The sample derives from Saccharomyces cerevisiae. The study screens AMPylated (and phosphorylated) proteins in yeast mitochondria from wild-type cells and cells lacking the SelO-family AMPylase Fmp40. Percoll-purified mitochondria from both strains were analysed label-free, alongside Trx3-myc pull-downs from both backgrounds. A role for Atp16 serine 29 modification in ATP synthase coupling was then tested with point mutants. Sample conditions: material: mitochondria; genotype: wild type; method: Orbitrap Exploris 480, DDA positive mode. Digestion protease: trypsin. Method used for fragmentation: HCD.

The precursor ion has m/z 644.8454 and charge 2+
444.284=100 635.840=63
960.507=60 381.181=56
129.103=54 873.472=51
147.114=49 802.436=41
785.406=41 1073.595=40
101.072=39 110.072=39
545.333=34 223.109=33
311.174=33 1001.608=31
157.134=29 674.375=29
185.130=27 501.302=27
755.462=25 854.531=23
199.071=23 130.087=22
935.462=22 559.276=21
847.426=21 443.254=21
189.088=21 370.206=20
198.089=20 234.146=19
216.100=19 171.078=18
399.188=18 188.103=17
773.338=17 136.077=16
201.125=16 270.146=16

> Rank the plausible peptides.
  QSLSAQETPSLK (0.99)

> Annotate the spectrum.
101.072 (a1) | 129.103 (y1-18) | 130.087 (y1-17) | 147.114 (y1) | 188.103 (a2) | 198.089 (b2-18) | 199.071 (b2-17) | 201.125 (int(SL)) | 216.100 (b2) | 311.174 (b3-18) | 399.188 (b4-17) | 444.284 (y4) | 545.333 (y5) | 635.840 (precursor-18(2+)) | 674.375 (y6) | 785.406 (y7-17) | 802.436 (y7) | 873.472 (y8) | 960.507 (y9) | 1073.595 (y10)

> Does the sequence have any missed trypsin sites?
There are none.